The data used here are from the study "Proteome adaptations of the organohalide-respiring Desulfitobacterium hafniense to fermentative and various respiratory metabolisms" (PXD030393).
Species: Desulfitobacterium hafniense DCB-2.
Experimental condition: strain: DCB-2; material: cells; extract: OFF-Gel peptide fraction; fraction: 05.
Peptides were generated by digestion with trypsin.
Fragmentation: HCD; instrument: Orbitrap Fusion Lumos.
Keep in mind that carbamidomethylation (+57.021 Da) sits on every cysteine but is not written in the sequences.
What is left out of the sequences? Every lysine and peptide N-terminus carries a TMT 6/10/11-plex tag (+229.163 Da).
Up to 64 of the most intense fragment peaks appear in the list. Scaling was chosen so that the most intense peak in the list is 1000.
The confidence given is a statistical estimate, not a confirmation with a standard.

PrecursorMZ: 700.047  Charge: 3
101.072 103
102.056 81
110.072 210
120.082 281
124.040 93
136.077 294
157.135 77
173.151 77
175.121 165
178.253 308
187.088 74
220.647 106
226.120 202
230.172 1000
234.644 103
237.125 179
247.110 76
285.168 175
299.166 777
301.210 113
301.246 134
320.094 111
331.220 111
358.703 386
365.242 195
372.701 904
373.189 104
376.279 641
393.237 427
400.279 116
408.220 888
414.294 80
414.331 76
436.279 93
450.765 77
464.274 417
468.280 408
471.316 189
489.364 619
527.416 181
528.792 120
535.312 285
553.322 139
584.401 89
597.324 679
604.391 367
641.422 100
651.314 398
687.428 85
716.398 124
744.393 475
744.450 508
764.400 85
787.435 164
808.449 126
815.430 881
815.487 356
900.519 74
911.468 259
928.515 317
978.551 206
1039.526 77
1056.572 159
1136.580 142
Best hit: THEFAIQYAGM[Oxidation]DLK
Assignment confidence: confident
Mods: oxidation on M11
Elemental formula: C89[13C]8H150N20[15N]2O27S
Calculated monoisotopic mass: 2097.0971 Da
Cleavages seen: 11 of 13
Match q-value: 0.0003
Source protein: Uroporphyrinogen decarboxylase (URO-D) domain-containing protein (Dhaf_3885, B8FSB3)
Location: 31-44
Taxon: Desulfitobacterium hafniense
Precursor neutral mass: 2097.119 Da
Termini: one end was not made by the enzyme
Order not shown by the fragments: Y8-A9, G10-M11
Fragment assignments:
cleaved tag	230.172
b4^2+	372.701
b5^2+	408.220
b5	815.430
b3^2+	299.166
b3	597.324
y1	376.279
y2	489.364
y5-CH4SO	744.450
b4	744.393
b2	468.280
y3	604.391
y6-CH4SO	815.487
b6	928.515
immonium Y	136.077
immonium F	120.082
immonium H	110.072
y7-CH4SO	978.551
a5	787.435
b7	1056.572
y5	808.449
a4	716.398
b7^2+	528.792
b1	331.220
GM[Oxidation]D internal	320.094
immonium Q	101.072
b2^2+	234.644
y4-CH4SO	687.428
immonium E	102.056
a6	900.519